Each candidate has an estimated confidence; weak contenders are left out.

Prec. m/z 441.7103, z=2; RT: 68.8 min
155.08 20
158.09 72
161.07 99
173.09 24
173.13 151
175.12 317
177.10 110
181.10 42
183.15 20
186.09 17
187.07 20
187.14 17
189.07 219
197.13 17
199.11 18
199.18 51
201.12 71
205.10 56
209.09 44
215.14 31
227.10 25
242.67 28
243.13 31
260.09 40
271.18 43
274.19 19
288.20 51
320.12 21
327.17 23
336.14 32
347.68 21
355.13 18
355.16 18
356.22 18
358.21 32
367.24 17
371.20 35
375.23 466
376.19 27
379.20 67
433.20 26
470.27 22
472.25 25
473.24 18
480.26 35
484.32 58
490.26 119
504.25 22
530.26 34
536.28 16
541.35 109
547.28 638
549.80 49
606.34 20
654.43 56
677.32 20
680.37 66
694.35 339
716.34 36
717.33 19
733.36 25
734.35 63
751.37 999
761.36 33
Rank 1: MGFGDSLR (very high, 99%)
Mods: none
Theoretical neutral mass: 881.4065 Da
Cleavages seen: 7 of 7
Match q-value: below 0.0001
Protein match: Peptidase, M20/M25/M40 family (SPO1215, Q5LU43)
Taxon: Ruegeria pomeroyi
Measured neutral mass: 881.406 Da
Order not shown by the fragments: none
Fragment assignments: 175.12 y1 | 288.20 y2 | 375.23 y3 | 490.26 y4 | 547.28 y5 | 694.35 y6 | 347.68 y6++ | 751.37 y7 | 376.19 y7++ | 189.07 b2 | 336.14 b3 | 158.09 y1-NH3 | 271.18 y2-NH3 | 358.21 y3-NH3 | 472.25 y4-H2O | 473.24 y4-NH3 | 530.26 y5-NH3 | 677.32 y6-NH3 | 733.36 y7-H2O | 734.35 y7-NH3 | 161.07 a2 | 433.20 precursor-NH3++ | 173.13 int(SL-CO) | 177.10 int(GF-CO) | 201.12 int(SL) | 205.10 int(GF) | 260.09 int(GDS) | 320.12 int(FGD)

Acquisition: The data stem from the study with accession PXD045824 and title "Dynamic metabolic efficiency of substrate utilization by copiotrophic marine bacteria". The study covers Alteromonas macleodii and Ruegeria pomeroyi DSS-3. Conditions of this sample: strain: DSS-3; material: cells; medium: acetate. Enzyme: trypsin. MS instrument: Orbitrap Fusion.